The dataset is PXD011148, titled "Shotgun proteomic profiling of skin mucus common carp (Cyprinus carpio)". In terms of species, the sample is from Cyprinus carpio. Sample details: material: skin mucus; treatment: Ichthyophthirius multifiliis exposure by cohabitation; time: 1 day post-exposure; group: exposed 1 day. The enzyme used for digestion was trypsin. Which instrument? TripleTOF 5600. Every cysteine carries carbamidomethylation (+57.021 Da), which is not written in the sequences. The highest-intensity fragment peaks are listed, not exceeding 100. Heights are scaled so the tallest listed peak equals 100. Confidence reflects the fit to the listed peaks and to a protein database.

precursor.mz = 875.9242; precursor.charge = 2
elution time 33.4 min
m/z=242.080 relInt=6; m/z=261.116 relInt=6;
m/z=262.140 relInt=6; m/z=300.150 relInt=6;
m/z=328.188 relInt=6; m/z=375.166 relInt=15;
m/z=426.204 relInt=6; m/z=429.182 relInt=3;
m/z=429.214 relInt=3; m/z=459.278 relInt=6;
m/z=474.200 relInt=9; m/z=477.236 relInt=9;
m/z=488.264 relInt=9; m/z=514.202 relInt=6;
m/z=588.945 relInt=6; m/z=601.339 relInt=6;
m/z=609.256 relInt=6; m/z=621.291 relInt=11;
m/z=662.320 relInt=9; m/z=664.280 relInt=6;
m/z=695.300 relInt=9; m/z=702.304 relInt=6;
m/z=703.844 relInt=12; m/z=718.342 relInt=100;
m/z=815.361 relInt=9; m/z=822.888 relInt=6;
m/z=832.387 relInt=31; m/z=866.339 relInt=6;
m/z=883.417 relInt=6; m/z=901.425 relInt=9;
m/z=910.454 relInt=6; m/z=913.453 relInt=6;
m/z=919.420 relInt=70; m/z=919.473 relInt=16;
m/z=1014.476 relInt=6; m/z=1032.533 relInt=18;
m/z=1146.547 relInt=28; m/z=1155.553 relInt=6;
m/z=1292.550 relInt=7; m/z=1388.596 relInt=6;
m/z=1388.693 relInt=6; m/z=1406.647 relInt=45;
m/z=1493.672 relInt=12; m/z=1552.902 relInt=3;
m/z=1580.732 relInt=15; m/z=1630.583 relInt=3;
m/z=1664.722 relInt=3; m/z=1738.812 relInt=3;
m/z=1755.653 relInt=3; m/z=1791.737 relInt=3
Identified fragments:
375.17,internal-PYN
477.24,y5
621.29,y7
702.30,b7-NH3
703.84,y14++
718.34,y8
815.36,y9-NH3
832.39,y9
901.43,b9-H2O
919.42,y10
1014.48,y11-H2O
1146.55,y12
1406.65,y14
1493.67,y15
1580.73,y16
Best candidate: GISSPYNLSNPGSASGSR
Confidence in the match: 99%
Not ruled out: none close
Modifications: none
Theoretical neutral mass: 1749.8282 Da
Explained intensity: 63%
Backbone bonds with an ion: 9 of 17
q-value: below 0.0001
Measured neutral mass: 1749.834 Da
Order taken from the database: G1-I2, P5-Y6, N7-L8, G12-S13, A14-R18